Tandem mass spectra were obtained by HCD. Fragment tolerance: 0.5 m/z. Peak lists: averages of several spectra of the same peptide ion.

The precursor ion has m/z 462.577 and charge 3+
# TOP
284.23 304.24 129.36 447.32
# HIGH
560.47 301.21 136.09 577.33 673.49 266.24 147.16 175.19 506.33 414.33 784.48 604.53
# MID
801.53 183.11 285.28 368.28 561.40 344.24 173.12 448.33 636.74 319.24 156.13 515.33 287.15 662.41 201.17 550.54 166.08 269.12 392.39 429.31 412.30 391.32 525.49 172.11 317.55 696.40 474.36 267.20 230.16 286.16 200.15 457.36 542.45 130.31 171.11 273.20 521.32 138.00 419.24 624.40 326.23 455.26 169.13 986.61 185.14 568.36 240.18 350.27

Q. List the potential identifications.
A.
1. IGDNGQQLIYHK [99%]

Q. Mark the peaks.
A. imm(Y) (136.09) | y1 (147.16) | b2 (171.11) | y2-H2O (266.24) | y2 (284.23) | y3-H2O or a5 (429.31) | y3 (447.32) | y3 isotope (448.33) | b5 (457.36) | y4 (560.47) | y4 isotope (561.40) | y5 (673.49) | y6 (801.53) | y8 (986.61)

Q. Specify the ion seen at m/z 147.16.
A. What appears at m/z 147.16 is y1, namely the last residue (K), charge 1+.

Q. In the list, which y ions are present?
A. y1, y2, y3, y4, y5, y6 and y8.